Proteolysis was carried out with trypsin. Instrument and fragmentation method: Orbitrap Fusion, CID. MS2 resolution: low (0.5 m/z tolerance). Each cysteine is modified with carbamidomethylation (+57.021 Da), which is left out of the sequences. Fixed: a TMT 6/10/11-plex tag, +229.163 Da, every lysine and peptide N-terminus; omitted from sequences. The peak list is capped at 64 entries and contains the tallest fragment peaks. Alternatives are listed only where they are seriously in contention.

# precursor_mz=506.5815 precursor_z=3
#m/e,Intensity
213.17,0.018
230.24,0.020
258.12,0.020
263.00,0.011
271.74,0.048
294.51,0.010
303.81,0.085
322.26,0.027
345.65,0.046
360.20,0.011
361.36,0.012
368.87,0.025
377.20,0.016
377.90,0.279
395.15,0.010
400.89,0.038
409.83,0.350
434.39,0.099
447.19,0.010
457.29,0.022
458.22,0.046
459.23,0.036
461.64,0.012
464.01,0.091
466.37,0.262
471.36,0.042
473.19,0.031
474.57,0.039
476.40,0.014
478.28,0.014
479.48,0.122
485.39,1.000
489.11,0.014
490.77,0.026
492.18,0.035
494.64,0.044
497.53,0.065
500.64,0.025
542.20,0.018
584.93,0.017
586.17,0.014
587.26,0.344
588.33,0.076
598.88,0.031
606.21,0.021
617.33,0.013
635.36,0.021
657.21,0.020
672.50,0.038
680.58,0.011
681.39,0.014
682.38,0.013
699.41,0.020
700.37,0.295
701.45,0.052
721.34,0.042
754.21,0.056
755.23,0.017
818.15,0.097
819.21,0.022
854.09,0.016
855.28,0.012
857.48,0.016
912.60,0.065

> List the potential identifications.
DLELPDM(ox)HM(ox)R
Estimated confidence: 99%

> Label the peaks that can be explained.
322.26 is y2, 606.21 is y4, 303.81 is y4++, 721.34 is y5, 818.15 is y6, 409.83 is y6++, 466.37 is y7++, 458.22 is b2, 700.37 is b4, 912.60 is b6, 598.88 is b8++, 587.26 is b3 or y9++, 701.45 is b4 isotope, 819.21 is y6 isotope

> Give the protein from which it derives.
Polyhomeotic-like protein 2 (PHC2, Q8IXK0), residues 768 to 777.

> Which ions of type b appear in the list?
b2, b4, b6 and b8.